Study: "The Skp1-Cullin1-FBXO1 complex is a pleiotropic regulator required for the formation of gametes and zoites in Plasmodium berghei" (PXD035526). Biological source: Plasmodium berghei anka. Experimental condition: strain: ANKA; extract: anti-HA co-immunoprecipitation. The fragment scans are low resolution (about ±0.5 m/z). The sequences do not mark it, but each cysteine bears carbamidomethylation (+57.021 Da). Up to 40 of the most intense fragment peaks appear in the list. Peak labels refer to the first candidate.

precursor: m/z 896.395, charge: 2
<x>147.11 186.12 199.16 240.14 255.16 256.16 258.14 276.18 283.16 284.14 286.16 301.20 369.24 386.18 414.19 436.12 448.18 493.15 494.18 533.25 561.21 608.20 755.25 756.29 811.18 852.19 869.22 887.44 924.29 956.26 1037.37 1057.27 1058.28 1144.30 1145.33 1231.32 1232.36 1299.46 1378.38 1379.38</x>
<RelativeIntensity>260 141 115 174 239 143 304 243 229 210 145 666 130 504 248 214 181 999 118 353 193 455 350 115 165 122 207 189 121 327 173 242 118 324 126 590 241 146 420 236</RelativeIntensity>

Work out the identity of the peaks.
  147.11 y1 +K
  276.18 y2 +E
  436.12 y3 +C
  493.15 y4 +G
  608.20 y5 +D
  755.25 y6 +F
  869.22 y7 +N
  956.26 y8 +S
  1057.27 y9 +T
  1144.30 y10 +S
  1231.32 y11 +S
  1378.38 y12 +F
  186.12 b2 +KG
  301.20 b3 +D
  414.19 b4 +I
  561.21 b5 +F
  1037.37 b10
  1299.46 b12 +FD
  258.14 y2-H2O
  852.19 y7-NH3
  283.16 b3-H2O
  386.18 a4
  533.25 a5
  887.44 p-H2O^2
  494.18 y4 iso1
  756.29 y6 iso1
  1058.28 y9 iso1
  1145.33 y10 iso1
  1232.36 y11 iso1
  1379.38 y12 iso1

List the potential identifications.
1) KGDIFSSTSNFDGCEK (confidence 0.99)

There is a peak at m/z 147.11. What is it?
You are looking at y1 at m/z 147.11, which corresponds to the last residue (K), charge 1+.

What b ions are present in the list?
b2, b3, b4, b5, b10 and b12.

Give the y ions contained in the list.
y1, y2, y3, y4, y5, y6, y7, y8, y9, y10, y11 and y12.